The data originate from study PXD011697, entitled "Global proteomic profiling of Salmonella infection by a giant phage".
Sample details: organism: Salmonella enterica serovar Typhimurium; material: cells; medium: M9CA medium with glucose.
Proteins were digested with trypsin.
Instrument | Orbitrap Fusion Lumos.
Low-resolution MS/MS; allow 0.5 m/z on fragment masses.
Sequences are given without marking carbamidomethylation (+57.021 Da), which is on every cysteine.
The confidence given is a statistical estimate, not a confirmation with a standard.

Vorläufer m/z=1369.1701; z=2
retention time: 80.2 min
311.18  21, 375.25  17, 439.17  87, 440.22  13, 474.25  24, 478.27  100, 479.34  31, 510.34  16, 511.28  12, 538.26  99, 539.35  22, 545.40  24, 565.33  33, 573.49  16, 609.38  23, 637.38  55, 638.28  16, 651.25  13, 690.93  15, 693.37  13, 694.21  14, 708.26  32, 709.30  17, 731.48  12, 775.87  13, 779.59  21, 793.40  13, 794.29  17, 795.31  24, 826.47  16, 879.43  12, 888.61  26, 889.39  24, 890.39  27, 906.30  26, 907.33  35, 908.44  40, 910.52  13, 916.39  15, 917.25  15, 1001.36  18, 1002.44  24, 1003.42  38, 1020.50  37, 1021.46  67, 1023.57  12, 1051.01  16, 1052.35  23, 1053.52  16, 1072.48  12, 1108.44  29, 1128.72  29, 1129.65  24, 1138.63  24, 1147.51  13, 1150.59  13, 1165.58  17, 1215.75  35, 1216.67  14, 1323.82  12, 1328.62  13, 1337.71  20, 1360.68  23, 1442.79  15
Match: M[+15.9949]YQVVASDLDGTLLSPDHTLSPYAK, 99%
Intensity explained: 50%
Bond coverage: 16 of 24
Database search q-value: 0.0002
Order taken from the database: M1-Y2, G11-L13, P16-D17, T19-L20, P22-K25
Identified fragments:
478.27,y4+
565.33,y5+
779.59,y7+
916.39,y8+
1128.72,y10+
1215.75,y11+
1328.62,y12+
1051.01,y20++
311.18,b2+
439.17,b3+
538.26,b4+
637.38,b5+
708.26,b6+
795.31,b7+
910.52,b8+
1023.57,b9+
1138.63,b10+
510.34,a4+
609.38,a5+
440.22,b3+ M+1
479.34,y4+ M+1
539.35,b4+ M+1
638.28,b5+ M+1
709.30,b6+ M+1
1129.65,y10+ M+1
1216.67,y11+ M+1